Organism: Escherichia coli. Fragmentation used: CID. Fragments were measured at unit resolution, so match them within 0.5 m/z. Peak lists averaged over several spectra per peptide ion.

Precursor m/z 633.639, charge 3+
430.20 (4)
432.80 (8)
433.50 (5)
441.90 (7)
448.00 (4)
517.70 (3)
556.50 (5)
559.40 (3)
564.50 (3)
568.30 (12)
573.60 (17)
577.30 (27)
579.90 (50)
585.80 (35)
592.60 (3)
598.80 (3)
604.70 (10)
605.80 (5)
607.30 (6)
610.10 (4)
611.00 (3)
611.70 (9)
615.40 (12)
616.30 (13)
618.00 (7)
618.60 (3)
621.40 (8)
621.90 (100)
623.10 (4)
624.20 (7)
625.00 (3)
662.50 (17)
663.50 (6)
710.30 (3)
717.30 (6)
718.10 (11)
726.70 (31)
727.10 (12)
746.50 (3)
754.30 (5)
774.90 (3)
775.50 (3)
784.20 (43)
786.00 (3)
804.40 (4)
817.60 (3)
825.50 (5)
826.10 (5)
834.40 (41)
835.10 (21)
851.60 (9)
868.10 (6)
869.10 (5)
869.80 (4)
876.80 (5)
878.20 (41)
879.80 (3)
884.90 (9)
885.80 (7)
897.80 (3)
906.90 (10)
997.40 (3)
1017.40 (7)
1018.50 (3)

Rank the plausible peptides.
SGSTDQAVRDQFNSMKK
How sure: 99%

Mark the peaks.
y13²⁺	784.20
y14²⁺	834.40
y15²⁺	878.20
y15³⁺	585.80
y12²⁺	726.70
y9²⁺	577.30
b11²⁺	573.60
y11²⁺	662.50
y9-H2O²⁺	568.30
y16²⁺	906.90
y16³⁺	604.70
b10	1017.40
y5	607.30
y6	754.30
b5-H2O	430.20
b10 13C	1018.50
y8	997.40

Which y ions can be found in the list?
y5, y6, y8, y9, y11, y12, y13, y14, y15 and y16.

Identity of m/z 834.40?
m/z 834.40 is assigned as y14²⁺, that is, the last 14 residues (TDQAVRDQFNSMKK), charge 2+.

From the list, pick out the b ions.
b10 and b11.